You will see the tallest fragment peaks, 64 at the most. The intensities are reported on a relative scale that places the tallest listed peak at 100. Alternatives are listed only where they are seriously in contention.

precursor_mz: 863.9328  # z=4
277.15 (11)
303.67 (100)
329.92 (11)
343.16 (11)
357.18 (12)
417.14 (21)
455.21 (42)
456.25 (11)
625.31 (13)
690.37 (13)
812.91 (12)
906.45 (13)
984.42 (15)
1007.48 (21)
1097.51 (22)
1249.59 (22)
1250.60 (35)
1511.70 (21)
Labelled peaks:
y7: 690.37
y9 +TD: 906.45
y10 +T: 1007.48
y12 +NQ: 1249.59
y12(2+): 625.31
y14 +YV: 1511.70
y15(2+) +L: 812.91
b3 +WDD: 417.14
b8: 984.42
b9 +L: 1097.51
int(LDQ): 357.18
int(DLPE): 455.21
int(LDQV): 456.25
Best hit: WDDLPELDLYLDQVLLYVNQTTDAAASKDK [good, 90%]
Formula: C155H238N36O53
Monoisotopic mass: 3451.7035 Da
Precursor mass error: -0.4 ppm
From protein: DUF1836 domain-containing protein (IGS65_003490, A0AAX1K5D8)
Residues: 9-38
Taxon: Streptococcus mutans
Measured neutral mass: 3451.702 Da
Order not fixed by the main ion series: W1-D3, L4-D8, Y10-L15, Y17-V18, N19-Q20, T22-D23, A24-K30

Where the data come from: The material is from Streptococcus mutans serotype C. Conditions of this sample: material: cytoplasmic membrane; medium: Terleckyj defined medium; genotype: wild type. Cleaved with trypsin. Instrument used: Q Exactive HF.